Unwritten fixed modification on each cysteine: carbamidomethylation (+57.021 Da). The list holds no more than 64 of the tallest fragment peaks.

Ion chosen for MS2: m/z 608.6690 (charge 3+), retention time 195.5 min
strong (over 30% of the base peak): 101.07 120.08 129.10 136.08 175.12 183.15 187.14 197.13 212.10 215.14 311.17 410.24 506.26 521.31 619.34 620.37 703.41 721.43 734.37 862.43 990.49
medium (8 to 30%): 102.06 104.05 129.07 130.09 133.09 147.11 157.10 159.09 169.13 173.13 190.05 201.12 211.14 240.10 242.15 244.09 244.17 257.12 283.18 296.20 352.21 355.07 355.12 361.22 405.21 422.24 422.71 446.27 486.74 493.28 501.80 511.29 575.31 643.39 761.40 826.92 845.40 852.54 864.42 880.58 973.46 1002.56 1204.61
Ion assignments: y(6)+ at 734.37, y(7)+ at 862.43, y(4)+ at 506.26, int PNV at 311.17, y(5)+ at 619.34, b(5)+ at 521.31, a(2)+ at 183.15, int PN at 212.10, int TL-CO at 187.14, immonium Q at 101.07, y(8)+ at 990.49, y(1)+ at 175.12, int PNVV at 410.24, b(6)+ at 620.37, int TL at 215.14, b(7)-H2O+ at 703.41, int TL-H2O at 197.13, b(7)+ at 721.43, int LQ at 242.15, y(3)+ at 405.21, b(2)+ at 211.14, y(8)-H2O++ at 486.74, int VT at 201.12, y(8)-NH3+ at 973.46, y(7)-NH3+ at 845.40, y(7)-H2O++ at 422.71, int PNVVT at 511.29, int QD at 244.09, b(4)+ at 422.24, y(10)+ at 1204.61, int VT-CO at 173.13, immonium E at 102.06, int QQ at 257.12
Likeliest peptide: PLPNVVTLQQDITTER (0.99)
Modifications: none
Precursor mass error: +3.4 ppm
Backbone bonds with an ion: 12 of 15
Species: Homo sapiens
Residues the ladder does not order: P1-L2, P3-N4, T14-E15

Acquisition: The sample material stems from Homo sapiens. The peptides result from digestion with trypsin. These are HCD spectra.